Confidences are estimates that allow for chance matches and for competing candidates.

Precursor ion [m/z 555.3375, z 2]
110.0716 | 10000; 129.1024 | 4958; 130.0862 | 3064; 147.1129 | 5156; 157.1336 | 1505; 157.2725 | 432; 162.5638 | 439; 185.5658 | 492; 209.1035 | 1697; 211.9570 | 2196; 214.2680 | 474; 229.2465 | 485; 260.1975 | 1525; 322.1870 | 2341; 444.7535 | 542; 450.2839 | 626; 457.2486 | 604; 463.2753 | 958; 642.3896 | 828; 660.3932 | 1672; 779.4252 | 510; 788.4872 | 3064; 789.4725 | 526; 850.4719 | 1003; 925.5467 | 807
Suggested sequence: LAHKEGLTLK
Confidence: confident
Intensity explained: 84%
Protein: Fumarate hydratase class II (fumC, P07343)
Location: 425-434
Observed mass: 1108.660 Da
Fragment ions:
110.0716,imm. H
129.1024,y1-H2O+
130.0862,y1-NH3+
147.1129,y1+
157.1336,a2+
209.1035,AH internal
260.1975,y2+
322.1870,b3+
450.2839,b4+
463.2753,y8++
660.3932,y6+
788.4872,y7+
850.4719,b8+
925.5467,y8+

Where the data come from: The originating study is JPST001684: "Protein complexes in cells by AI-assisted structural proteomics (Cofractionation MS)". Sample origin: Bacillus subtilis subsp. subtilis str. 168. Experimental condition: strain: 168. The protease used was trypsin. Instrument used: Q Exactive.